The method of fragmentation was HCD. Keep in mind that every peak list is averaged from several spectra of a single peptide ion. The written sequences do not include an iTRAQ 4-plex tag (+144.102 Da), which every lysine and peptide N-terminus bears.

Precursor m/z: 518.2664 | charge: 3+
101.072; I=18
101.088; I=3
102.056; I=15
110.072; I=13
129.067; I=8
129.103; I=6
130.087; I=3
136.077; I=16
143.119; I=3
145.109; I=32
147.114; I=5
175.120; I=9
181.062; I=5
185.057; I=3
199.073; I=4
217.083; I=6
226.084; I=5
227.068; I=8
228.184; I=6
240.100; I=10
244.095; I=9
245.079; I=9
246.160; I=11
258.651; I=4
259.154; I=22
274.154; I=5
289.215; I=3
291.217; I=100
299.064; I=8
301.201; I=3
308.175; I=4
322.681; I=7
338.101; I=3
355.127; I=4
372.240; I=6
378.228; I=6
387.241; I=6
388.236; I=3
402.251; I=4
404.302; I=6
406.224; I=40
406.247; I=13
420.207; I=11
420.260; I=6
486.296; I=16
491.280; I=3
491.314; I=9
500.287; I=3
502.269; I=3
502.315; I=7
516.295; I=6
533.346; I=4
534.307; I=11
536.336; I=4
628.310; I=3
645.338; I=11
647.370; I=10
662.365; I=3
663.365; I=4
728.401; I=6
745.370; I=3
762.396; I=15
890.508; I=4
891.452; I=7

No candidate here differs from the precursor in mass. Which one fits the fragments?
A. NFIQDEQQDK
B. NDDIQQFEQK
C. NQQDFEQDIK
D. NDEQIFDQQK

Pick A, NFIQDEQQDK. The counts of b and y ions that match are 8 for A, 2 for B, 4 for C and 4 for D.

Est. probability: 99%
What each peak is: 101.07: immonium Q; 102.06: immonium E; 145.11: whole tag; 217.08: int(DE-CO); 227.07: int(DE-H2O); 244.10: int(QD); 245.08: int(DE); 258.65: y3-H2O++; 259.15: b1+; 291.22: y1+; 322.68: y4-H2O++; 378.23: a2+; 388.24: y2-H2O+; 406.22: b2+; 406.25: y2+; 491.31: a3+; 516.30: y3-H2O+; 534.31: y3+; 645.34: y4-NH3+; 647.37: b4+; 662.37: y4+; 745.37: b5-NH3+; 762.40: b5+